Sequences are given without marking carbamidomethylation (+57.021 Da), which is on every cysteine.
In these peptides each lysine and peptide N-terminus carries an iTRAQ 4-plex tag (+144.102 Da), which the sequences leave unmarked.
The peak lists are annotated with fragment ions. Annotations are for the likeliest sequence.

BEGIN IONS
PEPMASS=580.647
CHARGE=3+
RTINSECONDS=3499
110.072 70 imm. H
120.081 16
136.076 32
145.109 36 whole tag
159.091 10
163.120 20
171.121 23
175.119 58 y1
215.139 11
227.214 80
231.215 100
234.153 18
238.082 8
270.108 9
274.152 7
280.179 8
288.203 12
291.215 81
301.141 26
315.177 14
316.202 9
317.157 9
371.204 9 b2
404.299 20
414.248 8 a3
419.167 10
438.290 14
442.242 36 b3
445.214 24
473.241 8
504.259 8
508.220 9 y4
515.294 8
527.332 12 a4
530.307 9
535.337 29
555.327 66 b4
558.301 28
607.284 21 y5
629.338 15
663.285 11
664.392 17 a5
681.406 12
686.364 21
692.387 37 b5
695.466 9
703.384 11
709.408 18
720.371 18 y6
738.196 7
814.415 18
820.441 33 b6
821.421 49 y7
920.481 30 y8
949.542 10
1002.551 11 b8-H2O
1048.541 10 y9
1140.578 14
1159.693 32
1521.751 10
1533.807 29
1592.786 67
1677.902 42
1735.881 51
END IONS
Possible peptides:
#1 PEALHQVTIVMSDR [0.99]
Molecular formula: C72[13C]3H126N21[15N]O23S; Calculated monoisotopic mass: 1738.9158 Da; Explained intensity: 34%; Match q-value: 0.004; Termini: one end was not made by the enzyme; Stretches of unproven order: P1-E2, M11-D13

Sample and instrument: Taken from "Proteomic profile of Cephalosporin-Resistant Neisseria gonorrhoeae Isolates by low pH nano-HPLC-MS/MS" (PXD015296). The biological source of the sample is Neisseria gonorrhoeae. The protease here was trypsin. Mass spectrometer: Q Exactive.